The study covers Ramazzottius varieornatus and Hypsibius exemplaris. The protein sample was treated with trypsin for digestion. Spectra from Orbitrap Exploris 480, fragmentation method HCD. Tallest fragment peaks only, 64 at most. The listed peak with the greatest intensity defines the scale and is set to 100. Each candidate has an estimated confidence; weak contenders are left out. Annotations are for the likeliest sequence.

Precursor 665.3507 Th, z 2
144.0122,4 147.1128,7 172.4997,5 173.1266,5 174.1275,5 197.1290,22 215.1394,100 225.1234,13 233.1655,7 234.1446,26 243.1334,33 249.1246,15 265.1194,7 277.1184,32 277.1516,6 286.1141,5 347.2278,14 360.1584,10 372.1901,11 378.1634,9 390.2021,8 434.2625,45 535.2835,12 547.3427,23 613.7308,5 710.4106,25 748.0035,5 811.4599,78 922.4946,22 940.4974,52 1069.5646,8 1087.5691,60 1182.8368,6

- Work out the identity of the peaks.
  147.11 is y1 +K, 234.14 is y2 +S, 347.23 is y3 +L, 434.26 is y4 +S, 547.34 is y5 +L, 710.41 is y6 +Y, 811.46 is y7 +T, 940.50 is y8 +E, 1087.57 is y9 +F, 243.13 is b2 +EL, 390.20 is b3 +F, 922.49 is y8-18, 1069.56 is y9-18, 535.28 is y9-18^2, 225.12 is b2-18, 372.19 is b3-18, 215.14 is a2, 249.12 is internal FE-28, 265.12 is internal TY, 277.12 is internal FE, 378.16 is internal FET

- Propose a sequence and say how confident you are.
  ELFETYLSLSK [very strong, 99%]

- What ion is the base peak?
  The ion a2 gives the peak at m/z 215.1394; it corresponds to the first 2 residues (EL), charge 1+, minus CO.